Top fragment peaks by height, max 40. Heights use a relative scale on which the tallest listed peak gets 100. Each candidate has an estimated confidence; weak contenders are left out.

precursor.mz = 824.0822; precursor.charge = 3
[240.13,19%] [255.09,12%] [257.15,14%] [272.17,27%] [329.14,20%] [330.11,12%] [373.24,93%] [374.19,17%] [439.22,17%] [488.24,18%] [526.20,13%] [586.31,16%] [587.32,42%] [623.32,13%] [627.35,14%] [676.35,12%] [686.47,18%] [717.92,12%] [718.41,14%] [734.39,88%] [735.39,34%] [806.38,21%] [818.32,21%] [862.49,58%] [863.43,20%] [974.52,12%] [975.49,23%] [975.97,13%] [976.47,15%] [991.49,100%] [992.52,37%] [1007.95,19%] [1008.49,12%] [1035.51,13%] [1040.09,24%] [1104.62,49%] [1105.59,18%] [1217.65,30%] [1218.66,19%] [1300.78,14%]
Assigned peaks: 272.17 = y2 +PR | 373.24 = y3 +T | 488.24 = y4 +D | 587.32 = y5 +V | 734.39 = y6 +F | 862.49 = y7 +K | 991.49 = y8 +E | 1104.62 = y9 +I | 1217.65 = y10 +L | 718.41 = y12²⁺ +AM[Oxidation] | 1007.95 = y17²⁺ | 329.14 = b3 +EAK | 1035.51 = b9 | 627.35 = b11²⁺ +AM[Oxidation] | 255.09 = y2-NH3 | 974.52 = y8-NH3 | 439.22 = b4-H2O | 526.20 = b5-H2O | 818.32 = p-H2O³⁺ | 374.19 = y3 isotope | 735.39 = y6 isotope | 863.43 = y7 isotope | 992.52 = y8 isotope | 1105.59 = y9 isotope | 1218.66 = y10 isotope
Likeliest peptide: EAKKSFNDDAM[Oxidation]LIEKFVDTPR
ID confidence: 0.99
Other possibilities: none
Modified residues: oxidation on M11 | Formula: C108H172N28O36S | Precursor error: +1.5 ppm | From protein: Methylcrotonoyl-CoA carboxylase subunit alpha, mitochondrial (MCCC1, Q96RQ3) | Location: 234-254 | Species: Homo sapiens | Order taken from the database: E1-K3, S5-D9, A10-M11, P20-R21

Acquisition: The sample was sourced from Homo sapiens. Enzymatic digestion was performed using trypsin. Acquisition details: instrument LTQ Orbitrap, fragmentation HCD. The fragment scans are low resolution (about ±0.5 m/z).